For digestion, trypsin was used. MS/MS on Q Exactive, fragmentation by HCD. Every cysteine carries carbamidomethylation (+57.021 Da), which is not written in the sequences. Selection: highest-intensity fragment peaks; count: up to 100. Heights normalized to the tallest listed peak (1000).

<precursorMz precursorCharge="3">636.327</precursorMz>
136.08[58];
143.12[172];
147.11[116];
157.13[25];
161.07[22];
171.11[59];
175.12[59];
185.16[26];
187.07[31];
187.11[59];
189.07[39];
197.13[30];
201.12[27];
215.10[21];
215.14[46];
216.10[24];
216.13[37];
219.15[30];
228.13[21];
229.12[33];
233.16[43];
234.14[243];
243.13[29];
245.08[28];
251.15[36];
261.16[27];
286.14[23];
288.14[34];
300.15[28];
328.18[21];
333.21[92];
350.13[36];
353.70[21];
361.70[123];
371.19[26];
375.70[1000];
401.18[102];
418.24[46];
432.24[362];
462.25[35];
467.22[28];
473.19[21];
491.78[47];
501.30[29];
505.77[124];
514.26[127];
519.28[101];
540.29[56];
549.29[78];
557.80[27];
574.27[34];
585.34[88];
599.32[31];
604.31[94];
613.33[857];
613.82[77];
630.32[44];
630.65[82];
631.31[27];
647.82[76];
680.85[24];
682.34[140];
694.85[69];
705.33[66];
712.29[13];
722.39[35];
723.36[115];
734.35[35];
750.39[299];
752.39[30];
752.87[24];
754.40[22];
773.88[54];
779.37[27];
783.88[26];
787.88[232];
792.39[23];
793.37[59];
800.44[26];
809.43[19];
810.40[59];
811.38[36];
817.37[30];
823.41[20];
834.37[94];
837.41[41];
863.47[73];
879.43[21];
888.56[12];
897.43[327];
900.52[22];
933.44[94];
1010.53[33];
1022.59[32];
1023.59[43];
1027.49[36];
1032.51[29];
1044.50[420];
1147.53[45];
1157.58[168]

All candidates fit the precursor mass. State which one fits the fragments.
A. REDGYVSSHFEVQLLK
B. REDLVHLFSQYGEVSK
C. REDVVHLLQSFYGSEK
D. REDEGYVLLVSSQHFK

Choice B (REDLVHLFSQYGEVSK).

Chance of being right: 99%
Fragment assignments: 136.08 -> imm Y; 147.11 -> y1; 187.07 -> int. GE; 187.11 -> int. VS; 201.12 -> int. DL-CO; 216.10 -> int. SQ; 216.13 -> y2-H2O; 229.12 -> int. DL; 233.16 -> int. LF-CO; 234.14 -> y2; 245.08 -> int. ED; 251.15 -> int. HL; 261.16 -> int. LF; 286.14 -> int. GEV; 328.18 -> int. DLV; 333.21 -> y3; 350.13 -> int. YGE; 375.70 -> b6 2+; 401.18 -> b3; 432.24 -> b7 2+; 462.25 -> y4; 505.77 -> b8 2+; 514.26 -> b4; 519.28 -> y5; 540.29 -> b9-H2O 2+; 549.29 -> b9 2+; 585.34 -> a5; 604.31 -> b10-H2O 2+; 613.33 -> b5; 630.32 -> p-H2O 3+; 630.65 -> p-NH3 3+; 647.82 -> y11 2+; 682.34 -> y6; 694.85 -> b11 2+; 722.39 -> a6; 723.36 -> b12 2+; 750.39 -> b6; 779.37 -> b13-NH3 2+; 787.88 -> b13 2+; 792.39 -> y7-H2O; 793.37 -> y7-NH3; 810.40 -> y7; 837.41 -> b14 2+; 863.47 -> b7; 879.43 -> y8-H2O; 897.43 -> y8; 1044.50 -> y9; 1157.58 -> y10